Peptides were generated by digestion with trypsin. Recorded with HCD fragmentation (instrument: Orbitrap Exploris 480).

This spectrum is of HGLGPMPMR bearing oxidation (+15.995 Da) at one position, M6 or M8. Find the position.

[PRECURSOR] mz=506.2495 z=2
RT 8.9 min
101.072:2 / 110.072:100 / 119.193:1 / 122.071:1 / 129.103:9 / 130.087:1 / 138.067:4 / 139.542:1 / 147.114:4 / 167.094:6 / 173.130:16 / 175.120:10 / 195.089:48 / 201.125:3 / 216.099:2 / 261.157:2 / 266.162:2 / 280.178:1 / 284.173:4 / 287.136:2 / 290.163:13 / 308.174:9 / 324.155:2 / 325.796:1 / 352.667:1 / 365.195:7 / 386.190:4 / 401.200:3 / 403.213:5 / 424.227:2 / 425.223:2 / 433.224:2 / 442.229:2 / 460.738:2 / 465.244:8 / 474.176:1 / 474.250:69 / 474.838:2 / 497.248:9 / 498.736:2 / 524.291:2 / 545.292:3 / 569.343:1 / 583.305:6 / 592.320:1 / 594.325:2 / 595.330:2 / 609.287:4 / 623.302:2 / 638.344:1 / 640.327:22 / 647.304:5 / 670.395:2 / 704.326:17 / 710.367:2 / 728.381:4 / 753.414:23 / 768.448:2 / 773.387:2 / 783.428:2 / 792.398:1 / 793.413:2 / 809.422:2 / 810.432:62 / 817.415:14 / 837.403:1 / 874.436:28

Site = M6; peptide = HGLGPM(+15.99)PMR. A modification at M6 accounts for y3 at 403.213 and b6 at 609.287, whereas one at M8 does not.

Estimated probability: 99%
Fragment assignments:
175.120 → y1
403.213 → y3
647.304 → y5
324.155 → y5 2+
704.326 → y6
352.667 → y6 2+
817.415 → y7
874.436 → y8
195.089 → b2
308.174 → b3
365.195 → b4
609.287 → b6
386.190 → y3-NH3
583.305 → y5-CH4SO
640.327 → y6-CH4SO
753.414 → y7-CH4SO
810.432 → y8-CH4SO
290.163 → b3-H2O
167.094 → a2
280.178 → a3
474.250 → precursor-CH4SO 2+
497.248 → precursor-H2O 2+
110.072 → Imm-H